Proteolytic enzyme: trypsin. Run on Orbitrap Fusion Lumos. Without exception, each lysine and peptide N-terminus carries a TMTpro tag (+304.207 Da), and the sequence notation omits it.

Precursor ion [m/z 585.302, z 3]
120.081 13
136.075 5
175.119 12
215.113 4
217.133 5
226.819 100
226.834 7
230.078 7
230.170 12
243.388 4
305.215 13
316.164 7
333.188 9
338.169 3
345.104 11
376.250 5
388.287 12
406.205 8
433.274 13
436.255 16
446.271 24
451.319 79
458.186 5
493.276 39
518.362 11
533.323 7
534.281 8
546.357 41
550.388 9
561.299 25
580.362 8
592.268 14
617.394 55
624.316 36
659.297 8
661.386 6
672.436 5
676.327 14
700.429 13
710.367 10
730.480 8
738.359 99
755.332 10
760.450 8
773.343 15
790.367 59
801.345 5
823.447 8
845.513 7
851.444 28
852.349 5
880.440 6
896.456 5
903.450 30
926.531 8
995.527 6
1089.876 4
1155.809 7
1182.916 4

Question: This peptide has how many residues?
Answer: 13 residues long.

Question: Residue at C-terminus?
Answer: Arginine, symbol R.

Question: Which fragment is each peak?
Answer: 175.119 -> y1; 333.188 -> y3; 446.271 -> y4; 561.299 -> y5; 676.327 -> y6; 790.367 -> y7; 903.450 -> y8; 436.255 -> b1; 493.276 -> b2; 624.316 -> b3; 738.359 -> b4; 851.444 -> b5; 215.113 -> y2-17; 316.164 -> y3-17; 659.297 -> y6-17; 773.343 -> y7-17; 710.367 -> a4; 823.447 -> a5; 230.078 -> int. ND; 345.104 -> int. NDD; 458.186 -> int. INDD; 305.215 -> whole tag

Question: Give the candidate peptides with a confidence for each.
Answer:
- MGMNIINDDITGR: very strong, 99%

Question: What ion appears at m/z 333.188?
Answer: Ion: y3. m/z: 333.188. Corresponds to the last 3 residues (TGR), charge 1+.

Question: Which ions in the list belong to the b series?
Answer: b1, b2, b3, b4 and b5.

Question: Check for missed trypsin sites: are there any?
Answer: No.